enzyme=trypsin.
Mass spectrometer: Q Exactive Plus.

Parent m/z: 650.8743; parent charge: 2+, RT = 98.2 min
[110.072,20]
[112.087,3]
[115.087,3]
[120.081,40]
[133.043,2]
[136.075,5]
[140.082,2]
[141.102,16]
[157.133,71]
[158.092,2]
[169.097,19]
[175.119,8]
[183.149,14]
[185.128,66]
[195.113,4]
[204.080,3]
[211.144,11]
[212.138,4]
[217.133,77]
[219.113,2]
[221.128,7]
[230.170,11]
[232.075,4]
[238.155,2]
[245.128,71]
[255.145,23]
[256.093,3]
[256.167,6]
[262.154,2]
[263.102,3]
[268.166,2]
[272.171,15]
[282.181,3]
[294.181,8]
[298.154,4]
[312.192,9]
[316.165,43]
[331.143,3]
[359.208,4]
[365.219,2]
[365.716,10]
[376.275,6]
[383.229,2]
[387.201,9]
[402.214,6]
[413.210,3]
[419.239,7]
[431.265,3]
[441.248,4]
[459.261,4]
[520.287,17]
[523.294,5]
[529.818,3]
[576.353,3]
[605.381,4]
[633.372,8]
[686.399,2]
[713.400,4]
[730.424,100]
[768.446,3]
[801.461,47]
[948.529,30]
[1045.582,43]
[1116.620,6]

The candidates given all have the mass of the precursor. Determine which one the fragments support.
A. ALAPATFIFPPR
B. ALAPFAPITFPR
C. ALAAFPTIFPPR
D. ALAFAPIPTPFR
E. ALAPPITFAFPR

Option B, ALAPFAPITFPR.

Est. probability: 99%
Assigned peaks: {"112.09": "imm R-NH3", "120.08": "imm F", "141.10": "internal AP-CO", "157.13": "a2", "158.09": "y1-NH3", "169.10": "internal AP", "175.12": "y1", "183.15": "internal PI-CO", "185.13": "b2", "211.14": "internal PI", "217.13": "internal PF-CO", "219.11": "internal FA", "238.16": "b3-H2O", "245.13": "internal PF", "255.15": "y2-NH3", "256.17": "b3", "272.17": "y2", "282.18": "internal LAP", "294.18": "internal PIT-H2O", "312.19": "internal PIT", "316.17": "internal APF", "365.72": "y6++", "383.23": "internal APIT", "387.20": "internal APFA", "402.21": "y3-NH3", "419.24": "y3", "459.26": "internal PITF", "520.29": "y4", "523.29": "y9++", "633.37": "y5", "713.40": "y6-NH3", "730.42": "y6", "801.46": "y7", "948.53": "y8", "1045.58": "y9", "1116.62": "y10"}